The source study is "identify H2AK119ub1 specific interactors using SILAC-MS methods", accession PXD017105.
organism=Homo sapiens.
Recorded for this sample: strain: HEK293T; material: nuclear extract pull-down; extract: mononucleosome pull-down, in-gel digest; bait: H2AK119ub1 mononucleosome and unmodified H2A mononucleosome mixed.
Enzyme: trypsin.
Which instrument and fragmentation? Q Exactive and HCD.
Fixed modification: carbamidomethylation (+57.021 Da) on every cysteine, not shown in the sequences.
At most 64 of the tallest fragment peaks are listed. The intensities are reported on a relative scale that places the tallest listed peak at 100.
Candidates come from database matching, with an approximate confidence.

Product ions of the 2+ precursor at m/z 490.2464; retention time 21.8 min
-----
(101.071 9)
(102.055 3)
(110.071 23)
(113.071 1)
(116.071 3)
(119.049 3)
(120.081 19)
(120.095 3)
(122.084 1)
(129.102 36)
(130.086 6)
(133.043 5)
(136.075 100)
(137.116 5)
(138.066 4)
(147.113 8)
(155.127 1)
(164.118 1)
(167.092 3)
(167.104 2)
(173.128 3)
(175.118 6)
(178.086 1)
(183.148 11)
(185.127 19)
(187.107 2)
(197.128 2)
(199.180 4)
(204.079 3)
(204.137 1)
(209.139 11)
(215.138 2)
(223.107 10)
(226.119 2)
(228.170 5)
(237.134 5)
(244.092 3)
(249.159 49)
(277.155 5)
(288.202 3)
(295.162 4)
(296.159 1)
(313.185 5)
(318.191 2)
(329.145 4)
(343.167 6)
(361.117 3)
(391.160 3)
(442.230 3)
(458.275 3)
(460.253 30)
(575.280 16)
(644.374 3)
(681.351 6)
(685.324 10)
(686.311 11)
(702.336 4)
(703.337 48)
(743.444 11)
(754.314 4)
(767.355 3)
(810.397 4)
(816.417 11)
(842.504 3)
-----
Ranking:
1. YIQDFQR(+10)	99%
Mods: a heavy SILAC label on R7; Theoretical neutral mass: 978.4798 Da; Precursor error: -1.6 ppm; Matched intensity: 59%; Backbone bonds with an ion: 6 of 6; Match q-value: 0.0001; From protein: Nucleolar transcription factor 1 (UBTF, P17480); Protein positions: 161-167; Precursor neutral mass: 978.478 Da; Residues whose order the peaks leave open: none
Peaks accounted for: 185.127 -> y1, 313.185 -> y2, 460.253 -> y3, 575.280 -> y4, 703.337 -> y5, 816.417 -> y6, 277.155 -> b2, 296.159 -> y2-NH3, 685.324 -> y5-H2O, 686.311 -> y5-NH3, 343.167 -> y5-H2O++, 249.159 -> a2, 244.092 -> QD internal, 391.160 -> QDF internal, 101.071 -> immonium Q, 120.081 -> immonium F, 136.075 -> immonium Y